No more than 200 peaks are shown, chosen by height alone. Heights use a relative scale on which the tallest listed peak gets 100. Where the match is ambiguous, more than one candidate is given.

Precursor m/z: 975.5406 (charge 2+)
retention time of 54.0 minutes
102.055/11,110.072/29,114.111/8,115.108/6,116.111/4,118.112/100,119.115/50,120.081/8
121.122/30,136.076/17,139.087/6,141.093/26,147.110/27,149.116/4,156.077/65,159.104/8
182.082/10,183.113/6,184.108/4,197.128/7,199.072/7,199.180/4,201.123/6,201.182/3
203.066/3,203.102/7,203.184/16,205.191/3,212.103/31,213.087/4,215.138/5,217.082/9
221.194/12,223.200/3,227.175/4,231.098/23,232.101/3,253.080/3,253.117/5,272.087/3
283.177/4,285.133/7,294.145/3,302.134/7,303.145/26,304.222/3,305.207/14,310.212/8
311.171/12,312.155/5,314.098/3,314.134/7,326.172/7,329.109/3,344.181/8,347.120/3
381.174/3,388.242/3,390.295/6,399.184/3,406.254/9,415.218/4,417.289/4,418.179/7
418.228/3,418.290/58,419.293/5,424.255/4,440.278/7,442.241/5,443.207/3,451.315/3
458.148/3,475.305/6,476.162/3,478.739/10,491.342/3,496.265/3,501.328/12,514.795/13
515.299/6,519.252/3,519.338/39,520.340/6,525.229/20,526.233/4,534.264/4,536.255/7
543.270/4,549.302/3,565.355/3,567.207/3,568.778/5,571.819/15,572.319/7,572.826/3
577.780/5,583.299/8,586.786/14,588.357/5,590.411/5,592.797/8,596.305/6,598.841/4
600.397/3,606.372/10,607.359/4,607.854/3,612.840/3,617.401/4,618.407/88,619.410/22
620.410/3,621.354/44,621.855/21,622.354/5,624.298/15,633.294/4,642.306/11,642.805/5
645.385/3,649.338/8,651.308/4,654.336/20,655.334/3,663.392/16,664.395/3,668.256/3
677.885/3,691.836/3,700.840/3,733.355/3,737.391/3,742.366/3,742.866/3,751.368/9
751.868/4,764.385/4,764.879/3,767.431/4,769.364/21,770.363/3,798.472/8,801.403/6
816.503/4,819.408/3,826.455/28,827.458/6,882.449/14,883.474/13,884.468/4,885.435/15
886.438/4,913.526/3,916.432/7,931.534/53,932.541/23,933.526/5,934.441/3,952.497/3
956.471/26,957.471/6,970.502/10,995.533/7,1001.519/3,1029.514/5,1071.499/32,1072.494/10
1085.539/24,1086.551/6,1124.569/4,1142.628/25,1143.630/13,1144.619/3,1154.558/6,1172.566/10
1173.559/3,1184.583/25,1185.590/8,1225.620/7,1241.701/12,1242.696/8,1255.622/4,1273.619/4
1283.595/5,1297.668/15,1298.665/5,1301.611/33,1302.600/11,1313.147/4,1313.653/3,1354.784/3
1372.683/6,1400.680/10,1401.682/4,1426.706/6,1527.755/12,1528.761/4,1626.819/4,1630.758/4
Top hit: (itraq8)-TIVPTDPNVILTEAY 99%
Mods: an iTRAQ 8-plex tag on the N-terminus | Formula: C82[13C]7H144N19[15N]O28 | Theoretical neutral mass: 1949.0664 Da | Cleavages seen: 10 of 14 | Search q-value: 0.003 | Cleavage: one end was not made by the enzyme | Order not shown by the fragments: P4-T5, P7-N8, L11-E13
Labelled peaks:
  102.06 E immonium
  114.11 reporter
  115.11 reporter
  116.11 reporter
  118.11 reporter
  119.12 reporter
  121.12 reporter
  136.08 Y immonium
  182.08 y1
  253.12 y2
  406.25 b1
  491.34 a2
  501.33 b2-H2O
  519.34 b2
  520.34 b2+i
  590.41 a3
  600.40 b3-H2O
  618.41 b3
  619.41 b3+i
  620.41 b3+2i
  816.50 b5
  913.53 b6-H2O
  931.53 b6
  932.54 b6+i
  1001.52 y9-H2O
  1142.63 b8
  1143.63 b8+i
  1241.70 b9
  1242.70 b9+i
  1354.78 b10
  1527.76 y14-NH3
  1528.76 y14-NH3+i

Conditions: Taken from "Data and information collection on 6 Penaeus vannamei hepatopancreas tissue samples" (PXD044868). Sample species: Penaeus vannamei. Digestion was done with trypsin. The mass spectrometer used for acquisition was Q Exactive HF.